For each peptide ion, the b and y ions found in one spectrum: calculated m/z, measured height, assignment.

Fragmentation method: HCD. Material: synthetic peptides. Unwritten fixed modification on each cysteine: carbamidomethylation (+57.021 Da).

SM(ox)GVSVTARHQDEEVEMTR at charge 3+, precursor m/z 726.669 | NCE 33
175.119 (15) y1
235.075 (25) b2
276.167 (4) y2
292.096 (20) b3
391.165 (4) b4
407.207 (4) y3
635.318 (5) y5
750.847 (11) y12 2+
801.370 (24) y13 2+
850.905 (13) y14 2+
886.399 (6) b16 2+
893.403 (22) y7
894.421 (100) y15 2+
943.955 (7) y16 2+
972.466 (89) y17 2+
1273.548 (4) y10

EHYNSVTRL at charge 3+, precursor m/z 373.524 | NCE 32
132.102 (8) y1
267.109 (26) b2
288.203 (7) y2
389.251 (100) y3
430.172 (15) b3
488.319 (13) y4
544.215 (4) b4
575.351 (3) y5
631.247 (3) b5

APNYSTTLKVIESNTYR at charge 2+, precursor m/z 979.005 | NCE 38
169.097 (44) b2
175.119 (89) y1
283.140 (45) b3
338.182 (16) y2
640.305 (68) y5
769.348 (47) y6
882.432 (96) y7
981.500 (100) y8
1109.595 (76) y9
1222.679 (40) y10
1323.727 (49) y11
1424.774 (30) y12
1511.806 (50) y13

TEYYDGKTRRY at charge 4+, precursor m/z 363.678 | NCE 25
182.081 (1) y1
231.098 (13) b2
260.821 (26) y6 3+
298.169 (6) y4 2+
338.182 (1) y2
353.517 (10) y8 3+
362.217 (3) y5 2+
390.727 (40) y6 2+
394.161 (3) b3
407.872 (22) y9 3+
448.241 (95) y7 2+
529.773 (100) y8 2+
611.304 (7) y9 2+

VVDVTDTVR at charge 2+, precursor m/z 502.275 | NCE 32
175.119 (13) y1
199.144 (24) b2
274.187 (1) y2
314.171 (19) b3
375.235 (10) y3
452.740 (2) y8 2+
490.262 (8) y4
514.287 (2) b5
591.310 (32) y5
690.378 (19) y6
805.405 (100) y7
904.473 (12) y8